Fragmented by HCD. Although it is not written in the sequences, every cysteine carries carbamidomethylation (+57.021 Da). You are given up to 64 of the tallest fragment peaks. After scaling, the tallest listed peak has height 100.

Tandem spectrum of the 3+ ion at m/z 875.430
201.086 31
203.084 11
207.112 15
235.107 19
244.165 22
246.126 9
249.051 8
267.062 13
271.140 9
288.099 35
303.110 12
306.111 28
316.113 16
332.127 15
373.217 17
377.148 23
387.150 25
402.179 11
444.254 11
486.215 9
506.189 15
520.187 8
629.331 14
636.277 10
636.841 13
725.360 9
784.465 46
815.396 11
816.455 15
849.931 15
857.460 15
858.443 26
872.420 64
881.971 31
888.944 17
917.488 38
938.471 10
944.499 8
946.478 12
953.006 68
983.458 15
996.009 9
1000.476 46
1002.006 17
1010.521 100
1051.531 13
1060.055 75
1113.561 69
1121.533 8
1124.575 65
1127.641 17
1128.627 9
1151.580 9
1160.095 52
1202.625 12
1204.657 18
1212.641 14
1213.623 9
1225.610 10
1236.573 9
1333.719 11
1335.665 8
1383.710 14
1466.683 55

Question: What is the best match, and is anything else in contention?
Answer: SSMAEVDAAMAARPHSIDGRVVEPK [99%]

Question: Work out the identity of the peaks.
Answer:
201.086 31 AE internal
203.084 11 MA internal
207.112 15 none
235.107 19 none
244.165 22 y2
246.126 9 none
249.051 8 none
267.062 13 none
271.140 9 none
288.099 35 b3-18
303.110 12 none
306.111 28 b3
316.113 16 none
332.127 15 MAE internal
373.217 17 none
377.148 23 b4
387.150 25 none
402.179 11 none
444.254 11 none
486.215 9 none
506.189 15 b5
520.187 8 none
629.331 14 none
636.277 10 none
636.841 13 none
725.360 9 none
784.465 46 y7
815.396 11 none
816.455 15 y15^2
849.931 15 none
857.460 15 none
858.443 26 none
872.420 64 none
881.971 31 y16^2
888.944 17 none
917.488 38 y17^2
938.471 10 none
944.499 8 y18-17^2
946.478 12 none
953.006 68 y18^2
983.458 15 none
996.009 9 none
1000.476 46 none
1002.006 17 y19-17^2
1010.521 100 y19^2
1051.531 13 y20-17^2
1060.055 75 y20^2
1113.561 69 none
1121.533 8 none
1124.575 65 y21^2
1127.641 17 none
1128.627 9 none
1151.580 9 y22-17^2
1160.095 52 y22^2
1202.625 12 none
1204.657 18 none
1212.641 14 none
1213.623 9 none
1225.610 10 y23^2
1236.573 9 none
1333.719 11 y12
1335.665 8 none
1383.710 14 none
1466.683 55 none

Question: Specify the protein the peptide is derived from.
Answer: Heterogeneous nuclear ribonucleoproteins A2/B1 (HNRNPA2B1, P22626), residues 70 to 94.

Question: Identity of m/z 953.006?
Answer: For m/z 953.006, the assignment is y18^2: the last 18 residues (AAMAARPHSIDGRVVEPK), charge 2+.

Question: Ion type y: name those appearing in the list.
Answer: y2, y7, y12, y15, y16, y17, y18, y19, y20, y21, y22 and y23.